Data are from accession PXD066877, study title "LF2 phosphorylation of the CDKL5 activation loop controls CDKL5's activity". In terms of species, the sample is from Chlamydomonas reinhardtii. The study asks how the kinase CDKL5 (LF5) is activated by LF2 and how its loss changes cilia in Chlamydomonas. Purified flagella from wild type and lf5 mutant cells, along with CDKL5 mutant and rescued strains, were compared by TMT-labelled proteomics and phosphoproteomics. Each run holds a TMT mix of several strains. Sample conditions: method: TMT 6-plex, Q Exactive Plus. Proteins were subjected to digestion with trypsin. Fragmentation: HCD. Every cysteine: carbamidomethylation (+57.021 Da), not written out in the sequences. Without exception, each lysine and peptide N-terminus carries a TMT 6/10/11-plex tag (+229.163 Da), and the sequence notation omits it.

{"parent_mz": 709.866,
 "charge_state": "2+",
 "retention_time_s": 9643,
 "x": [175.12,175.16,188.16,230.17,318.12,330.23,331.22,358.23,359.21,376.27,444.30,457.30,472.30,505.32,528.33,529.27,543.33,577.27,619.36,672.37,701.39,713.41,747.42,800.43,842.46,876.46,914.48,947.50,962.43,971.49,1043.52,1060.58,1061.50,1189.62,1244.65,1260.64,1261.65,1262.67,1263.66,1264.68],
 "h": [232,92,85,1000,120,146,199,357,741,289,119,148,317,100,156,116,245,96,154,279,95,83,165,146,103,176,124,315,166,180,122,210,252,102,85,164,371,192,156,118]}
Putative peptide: QVAANEEICR
Conf.: high
Calculated monoisotopic mass: 1417.7187 Da | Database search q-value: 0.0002 | Precursor neutral mass: 1417.717 Da
Peak identities: {"y(1)+": 175.12, "y(4)+": 577.27, "y(8)+": 962.43, "y(9)+": 1061.50, "b(1)+": 358.23, "b(2)+": 457.30, "b(3)+": 528.33, "b(5)+": 713.41, "b(6)+": 842.46, "b(7)+": 971.49, "y(2)-NH3+": 318.12, "a(1)+": 330.23, "intact tag": 230.17}
Probable co-eluting peptide: EIAEQNEK/2 at m/z 709.90, with y(1)+ 376.27, b(2)+ 472.30, y(2)+ 505.32, b(3)+ 543.33, y(3)+ 619.36, b(4)+ 672.37, y(4)+ 747.42, b(5)+ 800.43, y(5)+ 876.46, b(6)+ 914.48, y(6)+ 947.50, b(7)+ 1043.52, y(7)+ 1060.58